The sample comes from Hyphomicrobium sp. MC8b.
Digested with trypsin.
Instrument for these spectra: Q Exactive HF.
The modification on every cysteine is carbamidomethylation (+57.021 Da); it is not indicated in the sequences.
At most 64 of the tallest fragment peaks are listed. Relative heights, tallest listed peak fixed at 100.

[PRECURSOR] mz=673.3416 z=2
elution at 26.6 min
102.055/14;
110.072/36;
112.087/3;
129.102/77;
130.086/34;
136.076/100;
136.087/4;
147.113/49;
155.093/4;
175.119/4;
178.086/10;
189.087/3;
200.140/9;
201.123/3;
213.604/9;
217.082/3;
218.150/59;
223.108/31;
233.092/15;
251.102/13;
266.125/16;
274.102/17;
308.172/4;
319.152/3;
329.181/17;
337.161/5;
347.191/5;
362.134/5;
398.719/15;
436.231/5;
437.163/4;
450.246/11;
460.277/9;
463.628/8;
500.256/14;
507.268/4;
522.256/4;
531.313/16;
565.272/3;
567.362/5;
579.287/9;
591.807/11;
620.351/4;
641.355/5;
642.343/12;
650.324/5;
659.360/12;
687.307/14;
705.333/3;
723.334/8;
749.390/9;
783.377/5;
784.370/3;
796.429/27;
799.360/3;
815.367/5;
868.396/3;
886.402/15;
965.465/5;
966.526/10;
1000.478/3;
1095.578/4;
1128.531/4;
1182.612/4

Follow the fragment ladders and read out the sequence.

Precursor neutral mass is 1344.669 Da (m/z 673.3416, charge state 2+).

From the C-terminus, the y series, with water plus one proton (19.018) as its origin:
y1 147.113: +128.095 = K
y2 218.150: +71.037 = A
y3 347.191: +129.041 = E
y4 460.277: +113.086 = L/I
y5 531.313: +71.036 = A
y7 796.429: +265.116 = a gap that fits H + Q (order open)
y9 966.526: +170.097 = a gap that fits A + V, or G + L/I (order open)
y10 1095.578: +129.052 = E
y11 1182.612: +87.034 = S
Subtract the last y ion from the whole peptide (MH+): 163.06 = Y

b ions read from the N-terminal end; the starting point is a proton (1.007):
b2 251.102: +250.095 = a gap that fits S + Y (order open)
b? 437.163: +186.061 = a gap that fits W, or A + D, or E + G (order open)
b? 687.307: +250.144 = a gap that fits H + L/I (order open)
b? 815.367: +128.060 = Q
b? 886.402: +71.035 = A
b? 1128.531: +242.129 = a gap that fits E + L/I, or K + N (order open)
End of the b ladder to MH+ - H2O: 199.13 = a gap that fits A + K (order open)

Given the precursor mass, the b ion at 437.163 and the y ion at 966.526 break bonds that are 57.01 apart: G
Given the precursor mass, the b ion at 437.163 and the y ion at 796.429 break bonds that are 113.09 apart: L/I
Given the precursor mass, the b ion at 687.307 and the y ion at 796.429 break bonds that are 137.05 apart: H

The peptide matched here is YSEGLHQALEAK; its mass is calculated as 1344.667 Da. The mass differences alone cannot distinguish L from I.

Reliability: 99%
Peak labels: immonium E = 102.055; immonium H = 110.072; y1-H2O = 129.102; y1-NH3 = 130.086; immonium Y = 136.076; y1 = 147.113; internal SE-CO = 189.087; y2-H2O = 200.140; y2-NH3 = 201.123; internal SE = 217.082; y2 = 218.150; a2 = 223.108; b2-H2O = 233.092; b2 = 251.102; internal HQ = 266.125; internal SEG = 274.102; internal GLH = 308.172; y3-H2O = 329.181; internal HQA = 337.161; y3 = 347.191; b3-H2O = 362.134; y7^2+ = 398.719; internal GLHQ = 436.231; b4 = 437.163; internal LHQA = 450.246; y4 = 460.277; y5 = 531.313; y11^2+ = 591.807; y6-H2O = 641.355; y6-NH3 = 642.343; b6 = 687.307; y7 = 796.429; b7 = 815.367; b8-H2O = 868.396; b8 = 886.402; y9 = 966.526; y10 = 1095.578; b10 = 1128.531; y11 = 1182.612